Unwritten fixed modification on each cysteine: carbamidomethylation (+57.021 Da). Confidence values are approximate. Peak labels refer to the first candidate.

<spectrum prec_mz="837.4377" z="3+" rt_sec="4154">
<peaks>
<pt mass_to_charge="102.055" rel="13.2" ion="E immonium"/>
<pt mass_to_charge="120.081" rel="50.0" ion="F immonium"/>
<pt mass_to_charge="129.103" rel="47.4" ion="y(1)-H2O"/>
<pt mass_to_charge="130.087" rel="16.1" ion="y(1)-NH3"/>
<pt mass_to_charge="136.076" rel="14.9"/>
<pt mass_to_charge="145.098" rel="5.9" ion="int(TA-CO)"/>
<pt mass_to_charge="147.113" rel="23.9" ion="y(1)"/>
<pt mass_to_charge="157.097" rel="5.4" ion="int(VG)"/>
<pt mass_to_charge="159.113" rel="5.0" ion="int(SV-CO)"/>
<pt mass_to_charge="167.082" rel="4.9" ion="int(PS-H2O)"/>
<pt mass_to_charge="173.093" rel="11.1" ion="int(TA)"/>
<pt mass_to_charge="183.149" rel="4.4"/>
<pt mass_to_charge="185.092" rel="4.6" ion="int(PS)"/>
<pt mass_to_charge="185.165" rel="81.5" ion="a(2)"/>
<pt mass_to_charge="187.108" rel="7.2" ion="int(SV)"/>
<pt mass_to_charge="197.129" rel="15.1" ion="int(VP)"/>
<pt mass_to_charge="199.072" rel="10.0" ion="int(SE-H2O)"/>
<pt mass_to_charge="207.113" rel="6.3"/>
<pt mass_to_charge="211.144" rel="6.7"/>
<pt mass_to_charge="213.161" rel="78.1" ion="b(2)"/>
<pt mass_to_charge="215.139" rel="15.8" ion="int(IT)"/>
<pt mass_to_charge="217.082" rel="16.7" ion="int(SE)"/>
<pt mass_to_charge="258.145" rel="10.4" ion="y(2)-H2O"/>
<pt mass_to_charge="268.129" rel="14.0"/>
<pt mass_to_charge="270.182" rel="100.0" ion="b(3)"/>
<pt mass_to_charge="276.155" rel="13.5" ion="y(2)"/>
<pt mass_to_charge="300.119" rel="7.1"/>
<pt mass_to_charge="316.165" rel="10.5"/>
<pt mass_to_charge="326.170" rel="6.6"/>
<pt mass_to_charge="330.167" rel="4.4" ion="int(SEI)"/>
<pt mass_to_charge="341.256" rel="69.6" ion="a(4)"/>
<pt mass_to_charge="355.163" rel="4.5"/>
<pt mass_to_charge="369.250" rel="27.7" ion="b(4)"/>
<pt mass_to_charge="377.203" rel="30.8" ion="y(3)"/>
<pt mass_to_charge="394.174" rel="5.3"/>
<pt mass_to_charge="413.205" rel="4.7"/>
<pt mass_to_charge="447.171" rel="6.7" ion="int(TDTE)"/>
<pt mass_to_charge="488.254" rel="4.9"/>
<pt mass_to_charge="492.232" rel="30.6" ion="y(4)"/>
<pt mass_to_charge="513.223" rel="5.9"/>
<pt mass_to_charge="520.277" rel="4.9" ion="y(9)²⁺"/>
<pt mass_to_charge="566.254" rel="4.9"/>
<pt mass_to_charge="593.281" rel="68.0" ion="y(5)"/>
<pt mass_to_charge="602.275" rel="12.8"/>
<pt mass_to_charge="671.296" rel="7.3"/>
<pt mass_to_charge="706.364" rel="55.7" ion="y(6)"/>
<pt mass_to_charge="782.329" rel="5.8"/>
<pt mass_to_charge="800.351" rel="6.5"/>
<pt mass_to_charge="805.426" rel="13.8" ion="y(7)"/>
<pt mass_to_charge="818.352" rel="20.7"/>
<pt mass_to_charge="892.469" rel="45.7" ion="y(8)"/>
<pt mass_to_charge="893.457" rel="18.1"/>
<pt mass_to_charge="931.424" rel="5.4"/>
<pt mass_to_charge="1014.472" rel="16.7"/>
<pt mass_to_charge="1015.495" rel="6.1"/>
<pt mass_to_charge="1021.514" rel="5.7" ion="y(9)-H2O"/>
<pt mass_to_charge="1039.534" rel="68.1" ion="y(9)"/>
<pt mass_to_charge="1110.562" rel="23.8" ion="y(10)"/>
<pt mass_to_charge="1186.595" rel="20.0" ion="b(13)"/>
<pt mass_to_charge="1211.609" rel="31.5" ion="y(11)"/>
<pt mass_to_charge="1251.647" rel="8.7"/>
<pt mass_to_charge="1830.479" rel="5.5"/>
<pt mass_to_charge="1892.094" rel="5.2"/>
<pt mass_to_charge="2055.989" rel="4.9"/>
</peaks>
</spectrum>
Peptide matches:
#1 LVGVPSTSGTASEITAFSVITDTEK (confidence 99%)
Share of listed intensity explained: 82% | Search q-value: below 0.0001 | From protein: Alcohol dehydrogenase iron-type/glycerol dehydrogenase GldA domain-containing protein (HMPREF9195_01532, A0AA87TG55) | Residues: 132-156 | Precursor neutral mass: 2509.291 Da | Residues whose order the peaks leave open: L1-V2, P5-E13

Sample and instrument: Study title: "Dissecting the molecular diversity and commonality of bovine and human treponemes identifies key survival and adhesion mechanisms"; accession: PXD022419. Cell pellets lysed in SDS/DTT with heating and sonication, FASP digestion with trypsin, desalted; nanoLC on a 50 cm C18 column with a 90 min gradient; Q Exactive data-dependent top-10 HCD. Recorded for this sample: material: cell pellet. The protein sample was treated with trypsin for digestion. Acquisition was done on Q Exactive.